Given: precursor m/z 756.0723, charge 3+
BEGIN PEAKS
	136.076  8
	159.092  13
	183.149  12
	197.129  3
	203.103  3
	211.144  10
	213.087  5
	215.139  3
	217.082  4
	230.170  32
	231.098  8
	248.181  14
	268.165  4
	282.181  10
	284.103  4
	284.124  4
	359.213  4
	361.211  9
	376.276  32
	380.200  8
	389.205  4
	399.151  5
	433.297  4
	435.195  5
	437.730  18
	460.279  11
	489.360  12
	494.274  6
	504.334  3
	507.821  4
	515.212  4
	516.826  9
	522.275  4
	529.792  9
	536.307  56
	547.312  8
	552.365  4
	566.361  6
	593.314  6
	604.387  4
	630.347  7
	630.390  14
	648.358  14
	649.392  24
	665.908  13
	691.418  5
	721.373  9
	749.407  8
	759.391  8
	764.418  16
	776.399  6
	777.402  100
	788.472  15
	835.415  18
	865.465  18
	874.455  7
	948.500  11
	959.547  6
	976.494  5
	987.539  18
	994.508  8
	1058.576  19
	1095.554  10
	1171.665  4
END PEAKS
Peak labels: y1 = 376.276 | y2 = 536.307 | y3 = 649.392 | y4 = 764.418 | y5 = 865.465 | y6 = 994.508 | y7 = 1095.554 | b1 = 361.211 | b2 = 460.279 | b3 = 547.312 | b4 = 648.358 | b5 = 777.402 | b6 = 874.455 | b7 = 987.539 | b8 = 1058.576 | b9 = 1171.665 | y6-H2O = 976.494 | b4-H2O = 630.347 | b5-H2O = 759.391 | a5 = 749.407 | a7 = 959.547 | PL-CO internal = 183.149 | LT-H2O internal = 197.129 | TE-CO internal = 203.103 | PL internal = 211.144 | TE-H2O internal = 213.087 | LT internal = 215.139 | TD internal = 217.082 | TE internal = 231.098 | PLA internal = 282.181 | tag ion = 230.170
Proposed peptide: [+229.1629]-MVSTEPLALTETDIC[+57.0215]K[+229.1629], confident
Chemical formula: C92[13C]8H170N20[15N]2O32S2; Monoisotopic mass: 2265.2002 Da; Precursor mass error: -2.3 ppm; Bonds covered: 15 of 15; Protein: Collagen alpha-3(VI) chain (COL6A3, P12111); Precursor neutral mass: 2265.195 Da; Cleavage: one end was not made by the enzyme; Residues whose order the peaks leave open: none

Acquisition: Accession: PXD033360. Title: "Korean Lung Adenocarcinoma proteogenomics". The specimen is from Homo sapiens. Sample details: material: lung tissue; clinical group: never-smoker lung adenocarcinoma without EGFR or ALK alteration; extract: tryptic peptides, high-pH reversed-phase fraction, global proteome; fraction: 10. Digest: trypsin. MS/MS on Q Exactive, fragmentation by HCD.